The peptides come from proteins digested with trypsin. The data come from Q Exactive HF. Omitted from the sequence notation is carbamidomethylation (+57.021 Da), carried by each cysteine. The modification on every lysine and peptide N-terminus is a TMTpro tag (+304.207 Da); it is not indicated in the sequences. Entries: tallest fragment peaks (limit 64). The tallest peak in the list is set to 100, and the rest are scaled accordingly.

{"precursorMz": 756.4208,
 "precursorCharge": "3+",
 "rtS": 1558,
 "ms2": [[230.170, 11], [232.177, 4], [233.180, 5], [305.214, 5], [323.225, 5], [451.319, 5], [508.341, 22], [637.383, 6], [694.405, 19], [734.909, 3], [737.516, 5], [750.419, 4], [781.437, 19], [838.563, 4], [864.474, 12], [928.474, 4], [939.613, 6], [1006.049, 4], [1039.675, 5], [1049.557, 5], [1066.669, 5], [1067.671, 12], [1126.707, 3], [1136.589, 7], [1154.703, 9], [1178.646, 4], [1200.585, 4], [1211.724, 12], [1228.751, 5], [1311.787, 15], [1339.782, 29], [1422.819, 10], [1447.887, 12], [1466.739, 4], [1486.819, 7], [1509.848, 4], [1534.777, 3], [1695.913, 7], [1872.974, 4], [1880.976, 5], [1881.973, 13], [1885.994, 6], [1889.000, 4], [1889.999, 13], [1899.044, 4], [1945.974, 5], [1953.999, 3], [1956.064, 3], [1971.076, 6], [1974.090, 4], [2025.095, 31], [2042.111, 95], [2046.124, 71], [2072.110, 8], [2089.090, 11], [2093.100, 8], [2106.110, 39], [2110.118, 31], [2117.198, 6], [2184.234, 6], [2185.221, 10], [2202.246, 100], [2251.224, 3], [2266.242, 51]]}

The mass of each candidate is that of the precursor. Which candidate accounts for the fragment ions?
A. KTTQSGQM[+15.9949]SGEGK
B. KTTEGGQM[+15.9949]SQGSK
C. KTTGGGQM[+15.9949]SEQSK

A (KTTQSGQM[+15.9949]SGEGK). Match counts for b and y ions: 15 for A, 4 for B and 4 for C.

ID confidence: 99%
Labelled peaks: {"whole tag": 305.21, "y1": 451.32, "y2": 508.34, "y3": 637.38, "y4": 694.41, "b8-18(2+)": 734.91, "b1": 737.52, "precursor-18(3+)": 750.42, "y5": 781.44, "b2": 838.56, "y6-64": 864.47, "y6": 928.47, "b3": 939.61, "a4": 1039.68, "y8-64": 1049.56, "b4": 1067.67, "a5": 1126.71, "y9-64": 1136.59, "b5": 1154.70, "y9": 1200.59, "b6": 1211.72, "a7": 1311.79, "b7": 1339.78, "b8-64": 1422.82, "y12-64": 1466.74, "b8": 1486.82, "b9-64": 1509.85, "b11-64": 1695.91}